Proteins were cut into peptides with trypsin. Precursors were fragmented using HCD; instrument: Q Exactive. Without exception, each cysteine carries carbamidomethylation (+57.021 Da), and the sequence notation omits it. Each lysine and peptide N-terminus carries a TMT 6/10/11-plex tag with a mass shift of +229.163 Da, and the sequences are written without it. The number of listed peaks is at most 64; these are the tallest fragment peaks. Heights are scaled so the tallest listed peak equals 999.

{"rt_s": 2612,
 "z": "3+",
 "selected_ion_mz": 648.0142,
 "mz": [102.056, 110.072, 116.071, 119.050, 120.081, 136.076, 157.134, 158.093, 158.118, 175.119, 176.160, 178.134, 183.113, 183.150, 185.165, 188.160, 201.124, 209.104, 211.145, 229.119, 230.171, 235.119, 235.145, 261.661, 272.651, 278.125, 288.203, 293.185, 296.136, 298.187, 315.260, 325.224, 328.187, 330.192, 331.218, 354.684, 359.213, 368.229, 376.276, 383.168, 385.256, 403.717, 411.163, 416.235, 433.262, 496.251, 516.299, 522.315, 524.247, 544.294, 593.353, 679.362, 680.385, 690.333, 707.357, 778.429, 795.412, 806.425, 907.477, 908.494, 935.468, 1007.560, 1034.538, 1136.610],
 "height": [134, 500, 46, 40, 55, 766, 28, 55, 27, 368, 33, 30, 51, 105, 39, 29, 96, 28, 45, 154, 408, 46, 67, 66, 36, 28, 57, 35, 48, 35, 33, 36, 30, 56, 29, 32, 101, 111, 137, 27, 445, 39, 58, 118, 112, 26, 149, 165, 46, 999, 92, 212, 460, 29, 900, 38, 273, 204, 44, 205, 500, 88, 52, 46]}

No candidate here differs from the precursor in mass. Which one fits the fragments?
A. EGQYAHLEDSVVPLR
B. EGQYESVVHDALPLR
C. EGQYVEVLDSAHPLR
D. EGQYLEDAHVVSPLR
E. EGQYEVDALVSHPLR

Option C, EGQYVEVLDSAHPLR. Matched b and y ions: 7 for A, 7 for B, 18 for C, 7 for D and 11 for E.

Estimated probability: 99%
Ions assigned: 102.056 = imm(E) | 110.072 = imm(H) | 136.076 = imm(Y) | 158.093 = y(1)-NH3 | 175.119 = y(1) | 183.150 = internal-PL-CO | 201.124 = internal-VE-CO | 209.104 = internal-AH | 211.145 = internal-PL | 229.119 = internal-VE | 230.171 = tag ion | 235.119 = internal-HP | 261.661 = y(4)(2+) | 278.125 = internal-SAH-H2O | 288.203 = y(2) | 296.136 = internal-SAH | 328.187 = internal-VEV | 331.218 = a(1) | 359.213 = b(1) | 368.229 = y(3)-NH3 | 385.256 = y(3) | 411.163 = internal-DSAH | 416.235 = b(2) | 516.299 = a(3) | 522.315 = y(4) | 544.294 = b(3) | 593.353 = y(5) | 679.362 = a(4) | 680.385 = y(6) | 690.333 = b(4)-NH3 | 707.357 = b(4) | 778.429 = a(5) | 795.412 = y(7) | 806.425 = b(5) | 907.477 = a(6) | 908.494 = y(8) | 935.468 = b(6) | 1007.560 = y(9) | 1034.538 = b(7) | 1136.610 = y(10)